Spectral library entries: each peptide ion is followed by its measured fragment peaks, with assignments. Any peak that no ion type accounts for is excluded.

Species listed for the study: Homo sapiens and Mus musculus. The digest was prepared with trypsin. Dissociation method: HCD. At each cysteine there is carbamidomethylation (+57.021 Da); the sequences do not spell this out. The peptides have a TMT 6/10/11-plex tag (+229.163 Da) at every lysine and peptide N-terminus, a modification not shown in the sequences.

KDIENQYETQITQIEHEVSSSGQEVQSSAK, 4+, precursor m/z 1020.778
110.0707 / 26% <imm. H>,
230.1130 / 20% <int(TQ)>,
230.1695 / 42% <tag ion>,
249.0971 / 7% <int(EH-H2O)>,
267.1082 / 27% <int(EH)>,
343.1959 / 9% <int(TQI)>,
351.7307 / 50% <b2++>,
366.2150 / 9% <y5-H2O++>,
376.2750 / 61% <y1+>,
396.1498 / 12% <int(EHE)>,
408.2737 / 7% <b3++>,
447.3122 / 40% <y2+>,
472.7946 / 21% <b4++>,
529.8150 / 30% <b5++>,
534.3436 / 52% <y3+>,
585.3359 / 7% <b6-NH3++>,
593.8449 / 69% <b6++>,
621.3759 / 100% <y4+>,
675.3754 / 36% <b7++>,
675.8773 / 37% <b7++ 13C>,
702.4554 / 17% <b2+>,
732.4095 / 33% <y5-NH3+>,
739.8973 / 64% <b8++>,
749.4344 / 77% <y5+>,
781.4182 / 16% <b9-H2O++>,
781.9177 / 23% <b9-NH3++>,
790.4231 / 31% <b9++>,
790.9227 / 37% <b9++ 13C>,
810.4266 / 13% <b16+++>,
845.4468 / 24% <b10-H2O++>,
845.9460 / 28% <b10-NH3++>,
848.4962 / 35% <y6+>,
853.4397 / 19% <b17+++>,
853.7756 / 43% <b17+++ 13C>,
854.4487 / 78% <b10++>,
902.4730 / 7% <b11-NH3++>,
902.9724 / 11% <b11-NH3++ 13C>,
910.9933 / 31% <b11++>,
911.4938 / 39% <b11++ 13C>,
952.5089 / 26% <b12-H2O++>,
961.5166 / 21% <b12++>,
977.5441 / 16% <y7+>,
1025.5452 / 16% <b13++>,
1058.6179 / 10% <b5+>,
1082.0819 / 8% <b14++>,
1082.5847 / 17% <b14++ 13C>,
1105.5961 / 7% <y8+>,
1138.1042 / 6% <b15-NH3++>,
1146.6102 / 15% <b15++>,
1162.6223 / 14% <y9+>,
1186.6737 / 8% <b6+>,
1249.6453 / 14% <y10+>,
1279.6523 / 7% <b17++>,
1280.1602 / 13% <b17++ 13C>,
1336.6827 / 11% <y11+>,
1423.7186 / 20% <y12+>,
1478.7734 / 7% <b8+>,
1479.7826 / 9% <b8+ 13C>,
1522.7820 / 10% <y13+>,
1523.7908 / 10% <y13+ 13C>,
1579.8419 / 6% <b9+>,
1651.8171 / 6% <y14+>
Estimated confidence: 99%

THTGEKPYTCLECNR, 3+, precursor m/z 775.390
110.0707 / 4% <imm. H>,
175.1183 / 5% <y1+>,
230.1698 / 100% <tag ion>,
303.2231 / 10% <a1+>,
331.2176 / 15% <b1+>,
440.2836 / 6% <a2+>,
450.2643 / 4% <b2-H2O+>,
468.2764 / 13% <b2+>,
544.3294 / 4% <int(GEK)>,
556.8259 / 11% <b6++>,
569.3241 / 6% <b3+>,
626.3508 / 5% <b4+>,
645.3823 / 4% <int(TGEK)>,
755.3896 / 12% <b5+>,
785.3958 / 12% <y10++>,
928.9507 / 10% <y13++>,
952.4123 / 8% <y7+>,
997.4841 / 5% <y14++>,
1075.5049 / 6% <b14++>,
1115.4785 / 6% <y8+>,
1212.5288 / 30% <y9+>
Estimated confidence: 99%

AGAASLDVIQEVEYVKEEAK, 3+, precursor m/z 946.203
136.0754 / 8% <imm. Y>,
201.1229 / 4% <int(SL)>,
229.1179 / 6% <int(LD)>,
230.1699 / 89% <tag ion>,
242.1493 / 6% <int(IQ)>,
258.1082 / 10% <int(QE)>,
273.2123 / 15% <a1+>,
301.2076 / 18% <b1+>,
316.1507 / 8% <int(SLD)>,
358.2284 / 14% <b2+>,
371.1935 / 6% <int(IQE)>,
376.2759 / 43% <y1+>,
401.2712 / 13% <a3+>,
429.2661 / 26% <b3+>,
447.3134 / 25% <y2+>,
472.3093 / 6% <a4+>,
500.3033 / 29% <b4+>,
531.8318 / 11% <y5++>,
559.3382 / 4% <a5+>,
569.3251 / 6% <b5-H2O+>,
576.3560 / 18% <y3+>,
581.3652 / 9% <y6++>,
587.3361 / 29% <b5+>,
662.8972 / 18% <y7++>,
672.4246 / 4% <a6+>,
687.3883 / 4% <y4-H2O+>,
700.4191 / 14% <b6+>,
705.3987 / 22% <y4+>,
727.4177 / 10% <y8++>,
776.9551 / 10% <y9++>,
777.4546 / 11% <y9++ 13C>,
815.4475 / 100% <b7+>,
841.4744 / 4% <y10++>,
841.9789 / 5% <y10++ 13C>,
886.5140 / 4% <a8+>,
914.5143 / 52% <b8+>,
940.5303 / 13% <precursor-NH3+++>,
962.0389 / 5% <y12++>,
962.5488 / 8% <y12++ 13C>,
1011.5829 / 6% <y13++>,
1012.0793 / 14% <y13++ 13C>,
1027.5979 / 29% <b9+>,
1062.6545 / 23% <y5+>,
1131.1206 / 3% <b17++>,
1131.6293 / 6% <b17++ 13C>,
1155.6573 / 9% <b10+>,
1161.7278 / 14% <y6+>,
1196.1461 / 12% <y17-NH3++>,
1231.6818 / 4% <y18-NH3++>,
1284.6984 / 12% <b11+>,
1324.7833 / 11% <y7+>,
1383.7756 / 5% <b12+>,
1453.8242 / 11% <y8+>,
1454.8336 / 12% <y8+ 13C>,
1512.8114 / 6% <b13+>,
1809.9862 / 4% <y11+>
Estimated confidence: 99%

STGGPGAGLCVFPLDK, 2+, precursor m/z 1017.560
133.0430 / 3% <imm. C(cam)>,
230.1700 / 100% <tag ion>,
283.1422 / 5% <int(GPGA)>,
289.2062 / 4% <a1+>,
317.2031 / 19% <b1+>,
326.1691 / 4% <int(PLD)>,
376.2760 / 78% <y1+>,
390.2545 / 7% <a2+>,
418.2518 / 7% <b2+>,
475.2702 / 15% <b3+>,
491.3031 / 18% <y2+>,
532.2941 / 20% <b4+>,
556.2521 / 4% <int(PGAGLC)>,
686.3678 / 15% <b6+>,
701.4391 / 69% <y4+>,
729.4099 / 12% <a7+>,
757.4033 / 22% <b7+>,
814.4249 / 21% <b8+>,
848.5063 / 26% <y5+>,
927.5060 / 17% <b9+>,
1008.5501 / 11% <precursor-H2O++>,
1059.5466 / 11% <a10+>,
1087.5387 / 27% <b10+>,
1107.6132 / 11% <y7+>,
1158.6208 / 6% <a11+>,
1186.6042 / 19% <b11+>,
1277.7162 / 8% <y9+>,
1305.6857 / 11% <a12+>,
1333.6764 / 23% <b12+>,
1502.8196 / 6% <y12+>,
1658.8365 / 10% <b15+>
Estimated confidence: 99%

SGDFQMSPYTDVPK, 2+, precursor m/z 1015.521
136.0742 / 3% <imm. Y>,
230.1689 / 92% <tag ion>,
317.2014 / 11% <b1+>,
376.2740 / 28% <y1+>,
473.3255 / 100% <y2+>,
477.1929 / 10% <int(PYTD)>,
489.2486 / 47% <b3+>,
572.3956 / 25% <y3+>,
636.3167 / 14% <b4+>,
736.3777 / 11% <a5+>,
764.3744 / 34% <b5+>,
788.4648 / 5% <y5+>,
895.4156 / 22% <b6+>,
954.4529 / 13% <a7+>,
964.4418 / 5% <b7-H2O+>,
982.4489 / 18% <b7+>,
1048.5865 / 11% <y7+>,
1266.6510 / 5% <y9+>,
1458.6355 / 24% <b11+>
Estimated confidence: 99%

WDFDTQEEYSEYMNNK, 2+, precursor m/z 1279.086
230.1695 / 100% <tag ion>,
259.0890 / 7% <int(EE)>,
376.2742 / 22% <y1+>,
388.2520 / 11% <a1+>,
416.2473 / 16% <b1+>,
490.3162 / 11% <y2+>,
531.2739 / 32% <b2+>,
604.3591 / 15% <y3+>,
735.4009 / 15% <y4+>,
793.3680 / 32% <b4+>,
898.4620 / 12% <y5+>,
1022.4644 / 7% <b6+>,
1151.5081 / 11% <b7+>
Estimated confidence: 99%